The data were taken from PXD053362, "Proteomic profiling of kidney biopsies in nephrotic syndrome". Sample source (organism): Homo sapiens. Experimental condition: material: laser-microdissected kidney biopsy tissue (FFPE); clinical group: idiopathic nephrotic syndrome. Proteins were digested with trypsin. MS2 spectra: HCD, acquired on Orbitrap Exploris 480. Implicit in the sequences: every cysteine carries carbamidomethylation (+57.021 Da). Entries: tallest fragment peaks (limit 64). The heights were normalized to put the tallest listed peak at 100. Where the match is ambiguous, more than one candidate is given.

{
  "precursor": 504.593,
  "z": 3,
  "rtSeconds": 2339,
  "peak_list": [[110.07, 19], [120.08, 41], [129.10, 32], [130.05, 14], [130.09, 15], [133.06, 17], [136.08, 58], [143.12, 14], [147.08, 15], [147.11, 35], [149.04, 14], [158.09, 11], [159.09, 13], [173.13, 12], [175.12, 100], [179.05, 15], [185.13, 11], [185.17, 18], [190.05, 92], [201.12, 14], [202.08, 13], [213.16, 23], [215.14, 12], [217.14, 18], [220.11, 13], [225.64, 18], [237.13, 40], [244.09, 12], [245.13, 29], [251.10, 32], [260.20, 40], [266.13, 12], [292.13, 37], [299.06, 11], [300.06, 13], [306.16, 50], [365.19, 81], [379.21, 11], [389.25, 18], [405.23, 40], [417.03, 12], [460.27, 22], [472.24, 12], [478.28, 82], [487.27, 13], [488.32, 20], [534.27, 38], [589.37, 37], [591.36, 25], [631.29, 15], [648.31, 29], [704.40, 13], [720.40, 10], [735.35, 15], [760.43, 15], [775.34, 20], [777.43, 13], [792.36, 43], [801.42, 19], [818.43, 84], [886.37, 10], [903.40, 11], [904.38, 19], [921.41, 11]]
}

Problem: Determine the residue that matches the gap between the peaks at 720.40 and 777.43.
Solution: A residue mass of 57.02, that of glycine (G), matches the observed gap of 57.03.

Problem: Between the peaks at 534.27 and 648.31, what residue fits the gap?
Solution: The residue matching the gap of 114.04 is asparagine (N), residue mass 114.04.

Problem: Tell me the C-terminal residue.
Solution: Arginine (R)

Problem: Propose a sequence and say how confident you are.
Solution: VHQILEGSNEVMR (prob. 99%)

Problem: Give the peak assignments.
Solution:
  110.07 Imm-H
  158.09 y1-NH3
  175.12 y1
  202.08 internal-SN
  237.13 b2
  244.09 internal-NE
  266.13 internal-HQ
  306.16 y2
  365.19 b3
  405.23 y3
  460.27 b4-H2O
  478.28 b4
  534.27 y4
  591.36 b5
  631.29 y5-NH3
  648.31 y5
  720.40 b6
  735.35 y6
  775.34 y7-NH3
  777.43 b7
  792.36 y7
  903.40 y8-H2O
  904.38 y8-NH3
  921.41 y8

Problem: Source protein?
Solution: Isobutyryl-CoA dehydrogenase, mitochondrial (ACAD8, Q9UKU7), residues 393 to 405.